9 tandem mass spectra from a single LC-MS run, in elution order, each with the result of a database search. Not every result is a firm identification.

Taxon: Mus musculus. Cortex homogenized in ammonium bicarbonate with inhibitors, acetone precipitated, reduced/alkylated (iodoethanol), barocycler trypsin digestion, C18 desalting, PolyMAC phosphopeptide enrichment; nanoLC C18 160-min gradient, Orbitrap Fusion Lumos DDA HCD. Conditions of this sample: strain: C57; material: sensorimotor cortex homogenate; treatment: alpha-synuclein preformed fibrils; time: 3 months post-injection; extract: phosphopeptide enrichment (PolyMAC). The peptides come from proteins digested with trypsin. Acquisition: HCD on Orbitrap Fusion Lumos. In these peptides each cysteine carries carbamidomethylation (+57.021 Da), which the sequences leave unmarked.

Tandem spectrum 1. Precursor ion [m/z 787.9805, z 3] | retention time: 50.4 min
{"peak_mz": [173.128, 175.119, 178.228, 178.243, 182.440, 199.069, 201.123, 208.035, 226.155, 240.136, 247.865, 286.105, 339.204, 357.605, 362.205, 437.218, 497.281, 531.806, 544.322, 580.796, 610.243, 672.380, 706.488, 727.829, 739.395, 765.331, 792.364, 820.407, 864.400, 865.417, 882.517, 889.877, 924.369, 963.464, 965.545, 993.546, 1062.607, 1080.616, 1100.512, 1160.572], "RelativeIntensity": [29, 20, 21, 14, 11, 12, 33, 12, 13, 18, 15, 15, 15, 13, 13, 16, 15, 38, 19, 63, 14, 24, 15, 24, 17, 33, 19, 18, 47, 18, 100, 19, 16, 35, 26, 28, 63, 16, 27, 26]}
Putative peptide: TSDLS[+79.9663]PEGS[+79.9663]PMHVVCSQQSR
Reliability: more likely than not
Lower-ranked matches: TS[+79.9663]DLSPEGS[+79.9663]PMHVVCSQQSR (less likely); T[+79.9663]SDLSPEGS[+79.9663]PMHVVCSQQSR (less likely)
Too few site-determining ions to place the modification firmly.
Matched peaks for the first candidate: 175.12 -> y1, 286.11 -> b3-H2O, 727.83 -> y13-H3PO4^2+, 765.33 -> y6, 792.36 -> y14-H3PO4^2+, 864.40 -> y7, 889.88 -> y15^2+, 924.37 -> y16-H3PO4^2+, 963.46 -> y8, 1100.51 -> y9

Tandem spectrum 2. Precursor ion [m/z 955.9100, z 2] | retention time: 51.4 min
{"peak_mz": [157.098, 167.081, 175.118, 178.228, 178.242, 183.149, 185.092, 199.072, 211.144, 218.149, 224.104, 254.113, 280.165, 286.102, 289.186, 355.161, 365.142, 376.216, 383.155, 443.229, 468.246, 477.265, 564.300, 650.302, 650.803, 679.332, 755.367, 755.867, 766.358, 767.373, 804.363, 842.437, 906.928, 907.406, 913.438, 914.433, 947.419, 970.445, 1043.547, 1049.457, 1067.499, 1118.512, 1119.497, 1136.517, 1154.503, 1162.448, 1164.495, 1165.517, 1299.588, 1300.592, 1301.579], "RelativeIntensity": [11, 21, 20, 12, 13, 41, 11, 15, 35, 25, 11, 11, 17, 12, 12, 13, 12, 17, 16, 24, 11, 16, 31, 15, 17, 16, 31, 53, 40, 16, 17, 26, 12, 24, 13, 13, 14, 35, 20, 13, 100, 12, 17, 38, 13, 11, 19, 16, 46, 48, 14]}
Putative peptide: ESSPLYS[+79.9663]PGFSDSTSAAK
Reliability: almost certain
Calculated mass: 1909.7983 Da | Matched intensity: 67%
Matched peaks: 157.10 -> int SP-CO, 167.08 -> int SP-H2O, 183.15 -> int PL-CO, 185.09 -> int SP, 199.07 -> b2-H2O, 211.14 -> int PL, 218.15 -> y2, 286.10 -> b3-H2O, 289.19 -> y3, 376.22 -> y4, 383.16 -> b4-H2O, 477.27 -> y5, 564.30 -> y6, 650.30 -> y13-H3PO4^2+, 650.80 -> y13-H3PO4^2+ iso1, 679.33 -> y7, 755.37 -> y15-H3PO4^2+, 755.87 -> y15-H3PO4^2+ iso1, 766.36 -> y8, 804.36 -> y15^2+, 906.93 -> parent-H3PO4^2+, 913.44 -> y9, 970.45 -> y10, 1067.50 -> y11, 1136.52 -> y12-H3PO4, 1299.59 -> y13-H3PO4, 1300.59 -> y13-H3PO4 iso1

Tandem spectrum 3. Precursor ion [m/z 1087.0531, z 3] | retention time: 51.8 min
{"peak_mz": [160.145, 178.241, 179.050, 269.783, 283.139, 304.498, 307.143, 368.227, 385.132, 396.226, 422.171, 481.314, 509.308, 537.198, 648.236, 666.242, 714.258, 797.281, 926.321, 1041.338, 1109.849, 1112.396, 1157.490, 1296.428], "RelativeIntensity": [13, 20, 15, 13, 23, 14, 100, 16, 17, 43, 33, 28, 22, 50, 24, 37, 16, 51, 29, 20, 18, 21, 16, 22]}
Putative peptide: LPANISEDAEEGEVS[+79.9663]DEDS[+79.9663]ADEMEDDCK
Reliability: about even
Lower-ranked matches: LPANIS[+79.9663]EDAEEGEVSDEDS[+79.9663]ADEMEDDCK (less likely); LPANIS[+79.9663]EDAEEGEVS[+79.9663]DEDSADEMEDDCK (less likely)
Too few site-determining ions to place the modification firmly.
Matched peaks for the first candidate: 283.14 -> int PAN, 307.14 -> y2, 368.23 -> a4, 396.23 -> b4, 422.17 -> y3, 481.31 -> a5, 509.31 -> b5, 537.20 -> y4, 648.24 -> y5-H2O, 666.24 -> y5, 797.28 -> y6, 926.32 -> y7, 1041.34 -> y8, 1112.40 -> y9, 1296.43 -> y11-H3PO4

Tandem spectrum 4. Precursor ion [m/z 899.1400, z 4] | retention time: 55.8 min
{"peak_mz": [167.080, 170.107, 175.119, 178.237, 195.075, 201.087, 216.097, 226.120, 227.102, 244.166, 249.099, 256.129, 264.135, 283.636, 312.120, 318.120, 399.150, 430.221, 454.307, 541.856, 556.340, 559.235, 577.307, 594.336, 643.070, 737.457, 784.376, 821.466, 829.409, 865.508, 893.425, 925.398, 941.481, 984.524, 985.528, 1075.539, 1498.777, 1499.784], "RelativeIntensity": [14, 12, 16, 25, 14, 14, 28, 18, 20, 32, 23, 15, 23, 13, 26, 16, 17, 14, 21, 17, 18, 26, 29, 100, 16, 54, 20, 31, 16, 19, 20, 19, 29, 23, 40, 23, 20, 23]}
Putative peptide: AEEAASASADGDPSGEEEEPEVTSS[+79.9663]DTGAPVSPLPK
Reliability: less likely
Lower-ranked matches: AEEAASAS[+79.9663]ADGDPSGEEEEPEVTSSDTGAPVSPLPK (less likely); AEEAASASADGDPS[+79.9663]GEEEEPEVTSSDTGAPVSPLPK (less likely); AEEAASASADGDPSGEEEEPEVTS[+79.9663]SDTGAPVSPLPK (less likely)
Too few site-determining ions to place the modification firmly.
Matched peaks for the first candidate: 201.09 -> b2, 226.12 -> int GAP, 244.17 -> y2, 312.12 -> b3-H2O, 454.31 -> y4, 559.24 -> b6, 737.46 -> y7, 865.51 -> y9

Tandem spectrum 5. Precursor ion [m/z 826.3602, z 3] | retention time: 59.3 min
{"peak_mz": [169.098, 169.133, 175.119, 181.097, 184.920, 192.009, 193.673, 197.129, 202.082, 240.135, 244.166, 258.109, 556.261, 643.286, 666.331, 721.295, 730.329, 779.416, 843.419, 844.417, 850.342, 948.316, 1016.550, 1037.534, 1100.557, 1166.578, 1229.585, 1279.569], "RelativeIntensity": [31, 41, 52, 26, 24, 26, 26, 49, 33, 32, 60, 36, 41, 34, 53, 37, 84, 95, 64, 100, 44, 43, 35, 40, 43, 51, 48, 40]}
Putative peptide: RSS[+79.9663]AGS[+79.9663]LESNVEGSIISSPHM[+15.9949]R
Reliability: less likely
Lower-ranked matches: RS[+79.9663]SAGS[+79.9663]LESNVEGSIISSPHM[+15.9949]R (less likely); RS[+79.9663]S[+79.9663]AGSLESNVEGSIISSPHM[+15.9949]R (less likely)
Too few site-determining ions to place the modification firmly.
Matched peaks for the first candidate: 175.12 -> y1, 556.26 -> y4, 643.29 -> y5, 666.33 -> y6-CH4SO, 721.30 -> b7-H3PO4, 730.33 -> y6, 779.42 -> y7-CH4SO, 843.42 -> y7, 850.34 -> b8-H3PO4, 948.32 -> b8, 1100.56 -> y10, 1229.59 -> y11

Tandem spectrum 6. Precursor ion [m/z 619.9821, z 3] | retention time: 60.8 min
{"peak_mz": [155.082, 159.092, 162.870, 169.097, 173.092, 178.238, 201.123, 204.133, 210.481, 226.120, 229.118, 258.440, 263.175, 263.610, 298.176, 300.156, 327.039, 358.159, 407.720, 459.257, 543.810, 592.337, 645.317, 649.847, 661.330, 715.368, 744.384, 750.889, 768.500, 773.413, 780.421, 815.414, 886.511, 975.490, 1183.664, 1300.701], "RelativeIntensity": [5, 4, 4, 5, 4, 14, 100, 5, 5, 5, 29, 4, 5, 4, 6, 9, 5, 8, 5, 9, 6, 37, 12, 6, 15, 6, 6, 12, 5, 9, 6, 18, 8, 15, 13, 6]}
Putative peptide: DIEAMDPSILKGEPASGK
Reliability: almost certain
Calculated mass: 1856.9190 Da | Matched intensity: 69% | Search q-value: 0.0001
Matched peaks: 169.10 -> int PA, 173.09 -> y4-NH3^2+, 201.12 -> a2, 204.13 -> y2, 229.12 -> b2, 298.18 -> int PSI, 358.16 -> b3, 459.26 -> y5, 543.81 -> y11^2+, 592.34 -> y12^2+, 645.32 -> y7, 649.85 -> y13^2+, 715.37 -> y14^2+, 750.89 -> y15^2+, 773.41 -> y8, 815.41 -> y16^2+, 1183.66 -> y12

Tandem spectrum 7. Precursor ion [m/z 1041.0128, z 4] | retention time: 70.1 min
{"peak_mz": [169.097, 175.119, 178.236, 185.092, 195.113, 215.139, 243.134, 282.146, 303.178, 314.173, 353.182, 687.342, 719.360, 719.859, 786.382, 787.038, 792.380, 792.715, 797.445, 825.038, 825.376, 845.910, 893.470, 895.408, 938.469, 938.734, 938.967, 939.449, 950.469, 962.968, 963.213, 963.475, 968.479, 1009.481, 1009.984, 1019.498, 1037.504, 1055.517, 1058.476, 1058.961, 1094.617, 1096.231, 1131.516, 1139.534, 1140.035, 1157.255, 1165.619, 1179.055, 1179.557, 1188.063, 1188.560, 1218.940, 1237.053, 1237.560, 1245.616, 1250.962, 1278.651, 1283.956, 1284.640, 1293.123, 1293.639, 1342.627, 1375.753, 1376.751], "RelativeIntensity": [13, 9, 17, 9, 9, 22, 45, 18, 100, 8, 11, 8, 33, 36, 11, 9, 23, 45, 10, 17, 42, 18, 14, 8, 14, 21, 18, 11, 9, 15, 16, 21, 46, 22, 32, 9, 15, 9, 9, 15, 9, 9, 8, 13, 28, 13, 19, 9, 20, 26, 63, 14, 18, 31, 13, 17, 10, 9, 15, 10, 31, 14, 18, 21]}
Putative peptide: LEAPPSPSLGSGLGSKPLPPYPTEPSS[+79.9663]PERSPPSPATDQR
Reliability: about even
Lower-ranked matches: LEAPPSPSLGSGLGSKPLPPYPTEPS[+79.9663]SPERSPPSPATDQR (less likely)
Too few site-determining ions to place the modification firmly.
Matched peaks for the first candidate: 175.12 -> y1, 215.14 -> a2, 243.13 -> b2, 282.15 -> int PPS, 303.18 -> y2, 314.17 -> b3, 353.18 -> int APPS, 687.34 -> y6, 719.36 -> y13^2+, 719.86 -> y13^2+ iso1, 825.04 -> y22^3+, 825.38 -> y22^3+ iso1, 845.91 -> y16-H3PO4^2+, 950.47 -> y9-H2O, 968.48 -> y9, 1009.48 -> y19-H3PO4^2+, 1009.98 -> y19-H3PO4^2+ iso1, 1037.50 -> y10-H2O, 1055.52 -> y10, 1058.48 -> y19^2+, 1139.53 -> y21-H3PO4^2+, 1140.04 -> y21-H3PO4^2+ iso1, 1188.06 -> y22-H3PO4^2+, 1188.56 -> y22-H3PO4^2+ iso1, 1237.05 -> y22^2+, 1237.56 -> y22^2+ iso1, 1293.12 -> y24-H3PO4^2+

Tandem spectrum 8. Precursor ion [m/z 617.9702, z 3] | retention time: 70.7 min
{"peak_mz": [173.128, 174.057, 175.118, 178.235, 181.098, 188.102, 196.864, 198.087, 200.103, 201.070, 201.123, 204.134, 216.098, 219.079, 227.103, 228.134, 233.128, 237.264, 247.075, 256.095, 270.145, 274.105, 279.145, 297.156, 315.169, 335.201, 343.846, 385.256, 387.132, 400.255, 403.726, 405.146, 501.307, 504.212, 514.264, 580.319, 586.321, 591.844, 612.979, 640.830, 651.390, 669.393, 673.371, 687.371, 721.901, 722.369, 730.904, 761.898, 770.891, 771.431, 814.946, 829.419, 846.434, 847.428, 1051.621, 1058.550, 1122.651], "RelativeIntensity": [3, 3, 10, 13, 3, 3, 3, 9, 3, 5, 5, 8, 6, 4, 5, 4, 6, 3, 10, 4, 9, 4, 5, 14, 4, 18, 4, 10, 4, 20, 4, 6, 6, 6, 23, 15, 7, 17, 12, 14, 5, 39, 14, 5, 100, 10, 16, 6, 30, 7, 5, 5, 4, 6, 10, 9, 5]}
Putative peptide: MDSAVQASLS[+79.9663]LPATPVGK
Reliability: about even
Lower-ranked matches: MDSAVQAS[+79.9663]LSLPATPVGK (about even)
Too few site-determining ions to place the modification firmly.
Matched peaks for the first candidate: 204.13 -> y2, 219.08 -> a2, 247.08 -> b2, 256.10 -> int DSA-H2O, 270.15 -> int PAT, 274.11 -> int DSA, 335.20 -> y7^2+, 387.13 -> b4-H2O, 400.26 -> y4, 405.15 -> b4, 501.31 -> y5, 504.21 -> b5, 669.39 -> y7, 1051.62 -> y11-H3PO4, 1122.65 -> y12-H3PO4

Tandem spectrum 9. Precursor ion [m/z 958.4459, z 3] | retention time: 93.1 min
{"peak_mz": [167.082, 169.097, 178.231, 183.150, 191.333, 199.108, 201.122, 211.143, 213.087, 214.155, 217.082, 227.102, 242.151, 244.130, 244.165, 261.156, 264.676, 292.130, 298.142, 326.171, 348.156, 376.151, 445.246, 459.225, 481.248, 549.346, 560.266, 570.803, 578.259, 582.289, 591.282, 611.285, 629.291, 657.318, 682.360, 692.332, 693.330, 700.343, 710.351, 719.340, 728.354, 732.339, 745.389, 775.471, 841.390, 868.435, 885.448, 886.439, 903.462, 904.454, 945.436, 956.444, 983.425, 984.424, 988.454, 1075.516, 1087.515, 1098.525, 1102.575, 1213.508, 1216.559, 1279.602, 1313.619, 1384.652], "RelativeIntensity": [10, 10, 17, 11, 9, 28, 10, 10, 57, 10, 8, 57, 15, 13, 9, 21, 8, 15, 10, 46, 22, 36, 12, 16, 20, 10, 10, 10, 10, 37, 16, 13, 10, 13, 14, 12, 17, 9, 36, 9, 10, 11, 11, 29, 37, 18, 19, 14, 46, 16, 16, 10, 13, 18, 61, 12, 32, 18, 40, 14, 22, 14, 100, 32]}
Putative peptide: QLAYS[+79.9663]TVGTPDYIAPEVFMQTGYNK
Reliability: more likely than not
Lower-ranked matches: QLAYST[+79.9663]VGTPDYIAPEVFMQTGYNK (less likely); QLAYSTVGT[+79.9663]PDYIAPEVFMQTGYNK (less likely)
Too few site-determining ions to place the modification firmly.
Matched peaks for the first candidate: 169.10 -> int AP, 199.11 -> int TP, 201.12 -> int TV, 213.09 -> int PD, 214.16 -> a2, 227.10 -> int PE, 242.15 -> b2, 244.13 -> y2-NH3, 261.16 -> y2, 298.14 -> int APE, 326.17 -> int PEV, 376.15 -> int PDY, 445.25 -> int YIAP, 459.23 -> b4-NH3, 481.25 -> y4, 582.29 -> y5, 657.32 -> y11^2+, 692.33 -> y6-H2O, 693.33 -> y6-NH3, 710.35 -> y6, 732.34 -> int PEVFMQ, 745.39 -> b7-H3PO4, 841.39 -> y7, 903.46 -> b9-H3PO4, 983.43 -> b9-H2O, 984.42 -> b9-NH3, 988.45 -> y8, 1087.52 -> y9, 1213.51 -> b11, 1216.56 -> y10, 1313.62 -> y11, 1384.65 -> y12